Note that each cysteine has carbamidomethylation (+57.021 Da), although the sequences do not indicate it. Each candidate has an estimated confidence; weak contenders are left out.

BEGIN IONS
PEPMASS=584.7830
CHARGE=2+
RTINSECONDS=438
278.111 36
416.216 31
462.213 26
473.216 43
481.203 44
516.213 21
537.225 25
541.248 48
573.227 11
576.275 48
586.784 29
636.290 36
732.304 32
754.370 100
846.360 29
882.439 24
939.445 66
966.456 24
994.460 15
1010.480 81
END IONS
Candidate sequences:
1. GTAGQTNYSAAK (90%)
PTMs: none; Error: -0.5 ppm; Explained intensity: 46%; Order not shown by the fragments: G1-T2, T6-K12
Fragment annotation:
* 576.275 = precursor-NH3++
* 636.290 = y6-NH3+
* 754.370 = y7+
* 882.439 = y8+
* 939.445 = y9+
* 1010.480 = y10+

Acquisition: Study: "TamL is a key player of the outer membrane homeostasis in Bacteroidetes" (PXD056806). Origin (species): Flavobacterium johnsoniae. The sample: medium: CYE medium. Enzymatic digestion was performed using trypsin. What were the spectra measured on? timsTOF Pro.